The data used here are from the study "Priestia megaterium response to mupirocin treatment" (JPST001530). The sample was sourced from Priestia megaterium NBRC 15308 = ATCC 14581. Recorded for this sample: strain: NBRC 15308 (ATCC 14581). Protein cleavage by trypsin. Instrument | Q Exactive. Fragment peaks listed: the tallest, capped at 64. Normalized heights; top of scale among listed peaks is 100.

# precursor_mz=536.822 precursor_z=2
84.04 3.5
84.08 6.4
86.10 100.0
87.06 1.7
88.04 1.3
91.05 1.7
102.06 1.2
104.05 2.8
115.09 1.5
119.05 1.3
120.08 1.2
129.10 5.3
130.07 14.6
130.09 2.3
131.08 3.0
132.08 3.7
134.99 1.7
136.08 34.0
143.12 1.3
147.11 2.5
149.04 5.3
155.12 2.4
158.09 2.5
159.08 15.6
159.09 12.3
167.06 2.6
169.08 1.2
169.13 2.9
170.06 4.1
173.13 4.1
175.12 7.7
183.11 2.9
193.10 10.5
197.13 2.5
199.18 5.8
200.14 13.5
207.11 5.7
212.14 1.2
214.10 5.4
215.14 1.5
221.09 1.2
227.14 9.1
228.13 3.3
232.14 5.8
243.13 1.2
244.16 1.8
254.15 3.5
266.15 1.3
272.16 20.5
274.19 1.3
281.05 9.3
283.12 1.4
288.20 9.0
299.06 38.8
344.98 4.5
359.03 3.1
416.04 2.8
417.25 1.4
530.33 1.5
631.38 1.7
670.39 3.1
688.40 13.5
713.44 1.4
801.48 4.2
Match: TGLIGTIEIR
Assignment confidence: near certain, 99%
Formula: C47H85N13O15
Cleavages seen: 8 of 9
Neutral mass: 1071.629 Da
Residues the ladder does not order: T1-G2
Peaks accounted for:
84.04 → imm. E-H2O
86.10 → imm. L/I
102.06 → imm. E
131.08 → a2
158.09 → y1-NH3
159.08 → b2
175.12 → y1
197.13 → int TI-H2O
215.14 → int TI
243.13 → int IE
244.16 → a3
254.15 → b3-H2O
272.16 → b3
288.20 → y2
417.25 → y3
530.33 → y4
631.38 → y5
670.39 → y6-H2O
688.40 → y6
801.48 → y7